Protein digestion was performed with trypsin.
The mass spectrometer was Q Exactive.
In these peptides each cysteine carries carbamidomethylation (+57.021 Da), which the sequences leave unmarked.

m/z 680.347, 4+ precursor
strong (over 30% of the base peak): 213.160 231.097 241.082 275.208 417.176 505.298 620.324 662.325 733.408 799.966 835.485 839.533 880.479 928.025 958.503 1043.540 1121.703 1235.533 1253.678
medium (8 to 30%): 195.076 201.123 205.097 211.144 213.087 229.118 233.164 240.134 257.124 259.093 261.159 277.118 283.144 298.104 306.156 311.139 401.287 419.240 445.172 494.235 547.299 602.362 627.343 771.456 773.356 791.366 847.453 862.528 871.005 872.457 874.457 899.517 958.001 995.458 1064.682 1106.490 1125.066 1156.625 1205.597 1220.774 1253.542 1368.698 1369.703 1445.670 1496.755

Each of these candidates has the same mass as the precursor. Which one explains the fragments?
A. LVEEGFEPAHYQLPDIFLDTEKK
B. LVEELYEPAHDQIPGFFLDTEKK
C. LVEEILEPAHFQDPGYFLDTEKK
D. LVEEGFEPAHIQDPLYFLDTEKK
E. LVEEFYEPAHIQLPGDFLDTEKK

Candidate D, LVEEGFEPAHIQDPLYFLDTEKK. Ion types: b and y; matched: 7 for A, 6 for B, 7 for C, 13 for D and 6 for E.

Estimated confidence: 99%
Peaks accounted for: 213.160 [b2], 275.208 [y2], 306.156 [internal-PAH], 419.240 [internal-PAHI], 494.235 [internal-HIQD], 505.298 [y4], 547.299 [internal-PAHIQ], 620.324 [y5], 627.343 [y10++], 662.325 [internal-PAHIQD], 733.408 [y6], 880.479 [y7], 958.001 [y16++], 958.503 [y16++ iso1], 1043.540 [y8], 1156.625 [y9], 1253.678 [y10], 1368.698 [y11], 1369.703 [y11 iso1], 1496.755 [y12]
Likely co-fragmented peptide: ALGGAAGGYTVGPKPLIDLLR [z=3] - 401.287 [y3], 839.533 [y7], 1064.682 [y9], 1121.703 [y10], 1220.774 [y11]